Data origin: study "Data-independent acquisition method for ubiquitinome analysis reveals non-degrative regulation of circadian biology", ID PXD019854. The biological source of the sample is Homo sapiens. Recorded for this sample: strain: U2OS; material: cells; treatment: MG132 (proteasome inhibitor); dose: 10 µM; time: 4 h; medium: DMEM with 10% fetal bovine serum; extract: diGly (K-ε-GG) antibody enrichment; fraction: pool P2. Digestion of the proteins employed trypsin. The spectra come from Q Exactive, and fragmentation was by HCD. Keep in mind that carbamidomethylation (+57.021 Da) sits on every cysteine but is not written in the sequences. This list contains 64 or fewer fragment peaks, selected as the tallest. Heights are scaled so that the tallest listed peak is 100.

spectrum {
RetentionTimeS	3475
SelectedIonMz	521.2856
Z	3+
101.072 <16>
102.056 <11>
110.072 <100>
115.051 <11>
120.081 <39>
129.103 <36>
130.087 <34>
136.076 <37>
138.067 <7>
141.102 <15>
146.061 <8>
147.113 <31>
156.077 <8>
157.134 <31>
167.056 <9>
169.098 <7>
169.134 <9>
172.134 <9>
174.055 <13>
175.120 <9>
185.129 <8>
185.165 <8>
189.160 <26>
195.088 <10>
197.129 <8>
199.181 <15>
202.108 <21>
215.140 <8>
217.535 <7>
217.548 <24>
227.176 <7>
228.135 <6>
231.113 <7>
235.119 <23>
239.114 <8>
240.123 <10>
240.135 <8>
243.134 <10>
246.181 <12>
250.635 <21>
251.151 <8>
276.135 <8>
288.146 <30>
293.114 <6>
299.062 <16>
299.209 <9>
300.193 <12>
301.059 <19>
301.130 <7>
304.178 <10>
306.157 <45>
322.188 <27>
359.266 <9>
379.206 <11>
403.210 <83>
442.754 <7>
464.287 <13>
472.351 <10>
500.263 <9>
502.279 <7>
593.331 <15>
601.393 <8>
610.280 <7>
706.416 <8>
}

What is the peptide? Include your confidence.
HPAPPPSNYEILVK
How sure: 0.99

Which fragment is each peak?
102.056 = immonium E | 110.072 = immonium H | 129.103 = y1-H2O | 130.087 = y1-NH3 | 136.076 = immonium Y | 141.102 = internal PA-CO | 147.113 = y1 | 169.098 = internal PA | 199.181 = internal IL-CO | 202.108 = b4++ | 215.140 = internal EI-CO | 227.176 = internal IL | 235.119 = b2 | 243.134 = internal EI | 246.181 = y2 | 250.635 = b5++ | 288.146 = b3-H2O | 293.114 = internal YE | 306.157 = b3 | 359.266 = y3 | 403.210 = b4 | 472.351 = y4 | 500.263 = b5 | 601.393 = y5